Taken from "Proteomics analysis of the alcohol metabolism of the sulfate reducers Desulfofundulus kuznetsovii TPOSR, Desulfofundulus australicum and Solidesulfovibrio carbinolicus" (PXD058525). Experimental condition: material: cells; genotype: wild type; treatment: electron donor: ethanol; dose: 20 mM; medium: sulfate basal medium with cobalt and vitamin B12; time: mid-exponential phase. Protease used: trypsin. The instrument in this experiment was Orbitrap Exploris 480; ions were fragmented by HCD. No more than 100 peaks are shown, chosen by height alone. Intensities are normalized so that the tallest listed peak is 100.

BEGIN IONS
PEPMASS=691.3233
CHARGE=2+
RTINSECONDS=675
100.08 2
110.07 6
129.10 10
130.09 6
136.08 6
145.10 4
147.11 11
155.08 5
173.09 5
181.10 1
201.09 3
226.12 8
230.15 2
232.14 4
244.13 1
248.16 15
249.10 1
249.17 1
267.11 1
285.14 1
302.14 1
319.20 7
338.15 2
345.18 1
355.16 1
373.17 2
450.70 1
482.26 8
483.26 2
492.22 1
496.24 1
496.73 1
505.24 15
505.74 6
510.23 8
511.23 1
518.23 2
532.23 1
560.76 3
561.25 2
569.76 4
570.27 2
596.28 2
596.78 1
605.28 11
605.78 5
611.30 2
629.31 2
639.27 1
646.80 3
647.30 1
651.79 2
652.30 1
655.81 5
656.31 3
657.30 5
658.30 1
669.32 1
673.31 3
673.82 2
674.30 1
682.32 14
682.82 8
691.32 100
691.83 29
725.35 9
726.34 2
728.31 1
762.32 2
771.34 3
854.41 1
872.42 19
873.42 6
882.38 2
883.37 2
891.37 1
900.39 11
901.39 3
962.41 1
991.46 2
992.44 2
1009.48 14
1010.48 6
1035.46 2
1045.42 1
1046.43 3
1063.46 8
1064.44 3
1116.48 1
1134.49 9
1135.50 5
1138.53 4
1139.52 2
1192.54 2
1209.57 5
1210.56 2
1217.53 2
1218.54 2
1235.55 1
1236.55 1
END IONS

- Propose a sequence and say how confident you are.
    ATAEHFNEYATK (confidence 0.90)

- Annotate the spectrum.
  H immonium (110.07), y1-H2O (129.10), y1-NH3 (130.09), Y immonium (136.08), a2 (145.10), y1 (147.11), b2-H2O (155.08), b2 (173.09), internal AE (201.09), b3-H2O (226.12), y2-H2O (230.15), b3 (244.13), y2 (248.16), internal EH-H2O (249.10), y2 M+1 (249.17), internal EH (267.11), internal HF (285.14), internal TAE (302.14), y3 (319.20), internal AEH (338.15), a4 (345.18), b4-H2O (355.16), b4 (373.17), b8++ (450.70), b5-H2O (492.22), y8-H2O++ (496.24), y8-NH3++ (496.73), y8++ (505.24), y8++ M+1 (505.74), b5 (510.23), b5 M+1 (511.23), b9++ (532.23), y9-H2O++ (560.76), y9++ (569.76), y9++ M+1 (570.27), y10-H2O++ (596.28), y10-H2O++ M+1 (596.78), y10++ (605.28), y10++ M+1 (605.78), y5 (611.30), a6 (629.31), y11-H2O++ (646.80), y11-H2O++ M+1 (647.30), y11++ (655.81), b6 (657.30), b6 M+1 (658.30), p-H2O++ (682.32), p-H2O++ M+1 (682.82), p++ (691.32), p++ M+1 (691.83), y6 (725.35), b7 (771.34), y7-H2O (854.41), y7 (872.42), y7 M+1 (873.42), b8-H2O (882.38), b8-NH3 (883.37), b8 (900.39), b8 M+1 (901.39), y8-H2O (991.46), y8-NH3 (992.44), y8 (1009.48), y8 M+1 (1010.48), a9 (1035.46), b9-NH3 (1046.43), b9 (1063.46), b10-H2O (1116.48), b10 (1134.49), b10 M+1 (1135.50), y9 (1138.53), y10-NH3 (1192.54), y10 (1209.57), b11-H2O (1217.53), b11-H2O M+1 (1218.54), b11 (1235.55), b11 M+1 (1236.55)

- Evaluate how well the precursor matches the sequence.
  The error is +0.8 ppm, given a calculated m/z of 691.3228.

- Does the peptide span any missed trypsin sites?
  No.

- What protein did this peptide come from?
  Uncharacterized protein (C3Y92_14270, A0A4P6HMP6, Solidesulfovibrio carbinolicus), residues 32 to 43.